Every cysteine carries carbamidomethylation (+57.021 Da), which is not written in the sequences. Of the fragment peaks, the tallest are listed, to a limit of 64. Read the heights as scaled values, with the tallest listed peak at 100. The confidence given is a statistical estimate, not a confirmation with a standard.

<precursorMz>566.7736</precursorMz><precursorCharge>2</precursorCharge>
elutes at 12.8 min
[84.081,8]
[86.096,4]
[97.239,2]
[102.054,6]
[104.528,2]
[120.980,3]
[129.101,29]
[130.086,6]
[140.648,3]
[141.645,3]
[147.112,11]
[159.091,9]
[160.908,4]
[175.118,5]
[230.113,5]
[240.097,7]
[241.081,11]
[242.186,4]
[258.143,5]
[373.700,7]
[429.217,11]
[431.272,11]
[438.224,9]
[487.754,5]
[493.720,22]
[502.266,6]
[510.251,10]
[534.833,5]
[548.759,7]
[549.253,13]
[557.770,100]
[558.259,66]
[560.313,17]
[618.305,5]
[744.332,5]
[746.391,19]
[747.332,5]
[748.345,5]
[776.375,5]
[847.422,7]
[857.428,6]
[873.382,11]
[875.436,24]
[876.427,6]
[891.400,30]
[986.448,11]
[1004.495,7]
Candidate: QEEWEQRK
Certainty: near certain
PTMs: none | Theoretical neutral mass: 1131.5309 Da | Mass error: +1.6 ppm | Bonds covered: 5 of 7 | Protein's organism: Toxoplasma gondii | Residues the ladder does not order: Q1-E2, Q6-R7
Fragment assignments: 84.081 K-NH3 immonium, 102.054 E immonium, 129.101 y1-H2O, 130.086 y1-NH3, 147.112 y1, 159.091 W immonium, 230.113 a2, 240.097 b2-H2O, 241.081 b2-NH3, 373.700 y5++, 429.217 y6-H2O++, 431.272 y3, 438.224 y6++, 493.720 b7++, 557.770 prec-H2O++, 558.259 prec-NH3++, 560.313 y4, 746.391 y5, 857.428 y6-H2O, 875.436 y6

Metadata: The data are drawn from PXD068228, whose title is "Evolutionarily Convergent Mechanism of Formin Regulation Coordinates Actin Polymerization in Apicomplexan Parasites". Organism: Toxoplasma gondii ME49. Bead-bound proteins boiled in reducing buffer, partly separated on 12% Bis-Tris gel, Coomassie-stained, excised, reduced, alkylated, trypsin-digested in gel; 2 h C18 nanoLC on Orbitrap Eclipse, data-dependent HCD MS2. Sample details: strain: ME49; extract: in-gel tryptic digest. The protease used was trypsin. The instrument in this experiment was Orbitrap Eclipse.